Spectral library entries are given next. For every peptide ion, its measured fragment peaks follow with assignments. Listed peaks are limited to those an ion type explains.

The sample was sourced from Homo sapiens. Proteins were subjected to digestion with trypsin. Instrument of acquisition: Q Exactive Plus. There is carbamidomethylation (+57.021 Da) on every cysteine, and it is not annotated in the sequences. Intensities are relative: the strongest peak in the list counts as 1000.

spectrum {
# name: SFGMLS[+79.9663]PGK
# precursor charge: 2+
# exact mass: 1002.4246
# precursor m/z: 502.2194
120.0805[179] immonium F
147.1126[20] y1
207.1122[1000] a2
235.1061[131] b2
283.1730[26] y3-H2O
292.1281[119] b3
301.1861[183] y3
370.2068[44] y4-H3PO4
483.2910[201] y5-H3PO4
671.3516[633] y7-H3PO4
769.3258[129] y7
}
How sure: 0.99

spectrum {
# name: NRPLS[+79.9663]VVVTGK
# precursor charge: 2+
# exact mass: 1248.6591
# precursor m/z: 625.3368
129.1022[249] y1-H2O
147.1127[71] y1
187.1080[36] y2-NH3
204.1346[277] y2
254.1247[62] b2-NH3
271.1497[50] b2
305.1824[326] y3
325.1907[61] b6-H3PO4(2+)
404.2512[129] y4
550.3146[41] b5-H3PO4
576.3457[1000] parent-H3PO4(2+)
649.3765[152] b6-H3PO4
748.4485[392] b7-H3PO4
847.5121[213] b8-H3PO4
}
How sure: 0.99